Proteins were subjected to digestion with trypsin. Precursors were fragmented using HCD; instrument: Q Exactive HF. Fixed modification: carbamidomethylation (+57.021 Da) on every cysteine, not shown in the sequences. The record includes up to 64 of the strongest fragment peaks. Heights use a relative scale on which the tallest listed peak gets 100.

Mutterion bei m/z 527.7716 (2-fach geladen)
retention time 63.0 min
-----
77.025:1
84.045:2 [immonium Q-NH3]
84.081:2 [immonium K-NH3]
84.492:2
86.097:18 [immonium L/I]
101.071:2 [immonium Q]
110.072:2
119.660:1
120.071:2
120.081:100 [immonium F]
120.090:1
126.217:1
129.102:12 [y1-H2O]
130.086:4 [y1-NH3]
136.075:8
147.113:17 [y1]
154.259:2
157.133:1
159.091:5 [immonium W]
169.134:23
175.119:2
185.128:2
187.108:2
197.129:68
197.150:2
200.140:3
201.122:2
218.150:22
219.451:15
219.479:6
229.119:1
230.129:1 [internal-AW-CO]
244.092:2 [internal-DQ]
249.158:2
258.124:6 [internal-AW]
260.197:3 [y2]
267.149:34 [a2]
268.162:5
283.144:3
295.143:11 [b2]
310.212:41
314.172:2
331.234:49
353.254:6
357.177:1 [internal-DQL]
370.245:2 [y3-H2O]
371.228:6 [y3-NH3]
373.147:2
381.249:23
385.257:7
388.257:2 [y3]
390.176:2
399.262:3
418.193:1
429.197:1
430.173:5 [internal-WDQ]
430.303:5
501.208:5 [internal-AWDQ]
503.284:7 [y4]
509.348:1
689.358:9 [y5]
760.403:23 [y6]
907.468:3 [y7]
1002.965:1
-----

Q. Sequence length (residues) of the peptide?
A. Residues: 8.

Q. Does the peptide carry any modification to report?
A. No modification to report.

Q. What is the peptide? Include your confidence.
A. FFAWDQLK [secure, 99%]

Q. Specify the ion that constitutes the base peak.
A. The peak at m/z 120.081 is immonium F: the immonium ion of phenylalanine.